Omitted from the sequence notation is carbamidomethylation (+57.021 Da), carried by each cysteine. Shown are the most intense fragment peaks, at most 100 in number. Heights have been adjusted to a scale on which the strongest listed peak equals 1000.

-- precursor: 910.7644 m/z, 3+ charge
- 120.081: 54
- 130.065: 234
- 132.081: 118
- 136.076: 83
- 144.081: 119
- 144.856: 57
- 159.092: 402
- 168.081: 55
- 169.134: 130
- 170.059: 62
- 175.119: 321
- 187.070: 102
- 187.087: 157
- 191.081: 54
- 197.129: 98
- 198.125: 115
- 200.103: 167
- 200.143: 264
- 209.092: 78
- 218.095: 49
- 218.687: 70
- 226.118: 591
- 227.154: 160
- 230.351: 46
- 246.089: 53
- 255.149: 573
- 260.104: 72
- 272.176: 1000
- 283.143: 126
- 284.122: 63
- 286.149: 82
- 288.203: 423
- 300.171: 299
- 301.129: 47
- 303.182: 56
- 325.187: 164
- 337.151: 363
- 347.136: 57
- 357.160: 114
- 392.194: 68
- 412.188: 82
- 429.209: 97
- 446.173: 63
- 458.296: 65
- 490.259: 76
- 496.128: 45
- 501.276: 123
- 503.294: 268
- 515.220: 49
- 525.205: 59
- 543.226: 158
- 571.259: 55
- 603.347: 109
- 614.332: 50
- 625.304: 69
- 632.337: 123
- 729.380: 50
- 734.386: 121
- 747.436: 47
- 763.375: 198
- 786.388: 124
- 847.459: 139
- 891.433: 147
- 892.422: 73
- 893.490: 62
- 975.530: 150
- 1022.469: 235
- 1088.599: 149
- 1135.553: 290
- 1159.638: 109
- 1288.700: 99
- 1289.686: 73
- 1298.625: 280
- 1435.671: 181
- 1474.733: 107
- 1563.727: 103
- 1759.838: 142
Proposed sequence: WLEPQMGEPVQHYLMQMESIQR, 99%
Chemical formula: C120H184N32O35S3 | Bonds covered: 14 of 21 | Protein match: 2-oxoglutarate and Fe(II)-dependent oxygenase superfamily protein (PMI1096, B4ETM8) | Precursor neutral mass: 2729.271 Da | Order not shown by the fragments: W1-L2, P4-E8, P9-V10, S19-I20
Interpreted peaks: {"175.119": "y1+ +R", "303.182": "y2+ +Q", "503.294": "y4+ +SI", "632.337": "y5+ +E", "763.375": "y6+ +M", "891.433": "y7+ +Q", "1022.469": "y8+ +M", "1135.553": "y9+ +L", "1298.625": "y10+ +Y", "1435.671": "y11+ +H", "1563.727": "y12+ +Q", "1759.838": "y14+ +PV", "300.171": "b2+ +WL", "429.209": "b3+ +E", "286.149": "y2-NH3+", "614.332": "y5-H2O+", "272.176": "a2+", "284.122": "internal GEP", "325.187": "internal PVQ", "357.160": "internal PQM", "446.173": "internal QMGE", "543.226": "internal PQMGE", "625.304": "internal PVQHY", "136.076": "imm. Y", "159.092": "imm. W"}

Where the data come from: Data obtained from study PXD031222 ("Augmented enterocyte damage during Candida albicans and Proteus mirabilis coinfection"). Species listed for the study: Candida albicans and Proteus mirabilis HI4320. Sample conditions: strain: HI4320; medium: KBM cell culture medium; treatment: none (unconditioned medium); time: 5 h. Enzyme: trypsin. Source instrument: Q Exactive HF.